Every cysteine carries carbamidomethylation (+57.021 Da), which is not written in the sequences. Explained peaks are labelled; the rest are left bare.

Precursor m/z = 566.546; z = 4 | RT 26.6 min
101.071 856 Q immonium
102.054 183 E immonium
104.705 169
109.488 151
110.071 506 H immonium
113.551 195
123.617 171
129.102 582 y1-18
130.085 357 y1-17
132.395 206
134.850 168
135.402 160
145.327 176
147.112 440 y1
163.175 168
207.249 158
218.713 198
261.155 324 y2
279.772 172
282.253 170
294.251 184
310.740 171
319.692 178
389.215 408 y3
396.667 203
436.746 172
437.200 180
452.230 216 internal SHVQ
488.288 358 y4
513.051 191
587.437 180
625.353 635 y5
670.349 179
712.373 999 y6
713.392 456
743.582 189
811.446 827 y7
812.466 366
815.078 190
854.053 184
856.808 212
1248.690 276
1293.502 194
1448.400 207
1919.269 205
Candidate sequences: {"(ac)-RQGNERQTAQQIVSHVQNK": "fairly high"}
Chemical formula: C92H155N35O32
Theoretical neutral mass: 2262.1577 Da
Intensity explained: 51%
Species: Homo sapiens
Order not fixed by the main ion series: R1-I12

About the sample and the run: Species: Homo sapiens. The protease here was trypsin. Fragmented by HCD.